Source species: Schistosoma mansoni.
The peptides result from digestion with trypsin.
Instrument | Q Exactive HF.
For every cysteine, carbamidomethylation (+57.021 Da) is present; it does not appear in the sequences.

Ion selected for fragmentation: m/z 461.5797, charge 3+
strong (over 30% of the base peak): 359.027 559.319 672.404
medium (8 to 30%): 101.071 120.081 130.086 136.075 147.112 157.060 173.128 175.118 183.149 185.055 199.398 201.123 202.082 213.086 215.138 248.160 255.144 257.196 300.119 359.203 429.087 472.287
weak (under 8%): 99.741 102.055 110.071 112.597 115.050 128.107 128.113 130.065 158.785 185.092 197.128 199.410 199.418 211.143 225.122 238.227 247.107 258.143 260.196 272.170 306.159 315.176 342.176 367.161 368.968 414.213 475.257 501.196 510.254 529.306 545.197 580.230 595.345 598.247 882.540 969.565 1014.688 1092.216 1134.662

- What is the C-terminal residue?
  Arginine [R].

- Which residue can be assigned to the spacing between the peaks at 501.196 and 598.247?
  gap=97.051; residue=proline (P); residue mass=97.053

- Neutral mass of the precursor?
  1381.717 Da [(m/z − 1.00728) × 3].

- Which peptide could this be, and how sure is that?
  SNPDSPIISISPR
Confidence in the match: 99%

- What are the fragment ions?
  559.32 [y5], 672.40 [y6], 173.13 [int(IS-28)], 359.20 [y3], 472.29 [y4], 300.12 [int(PDS)], 175.12 [y1], 255.14 [y2-17], 202.08 [b2], 213.09 [int(PD)], 183.15 [int(PI-28)], 185.06 [b2-17], 201.12 [int(IS)], 342.18 [y3-17], 272.17 [y2], 501.20 [b5], 598.25 [b6], 969.57 [y9], 882.54 [y8], 510.25 [int(PDSPI)], 580.23 [b6-18], 211.14 [int(PI)], 185.09 [int(SP)]

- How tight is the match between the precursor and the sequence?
  Error in ppm: -2.1 (calculated m/z 461.5807).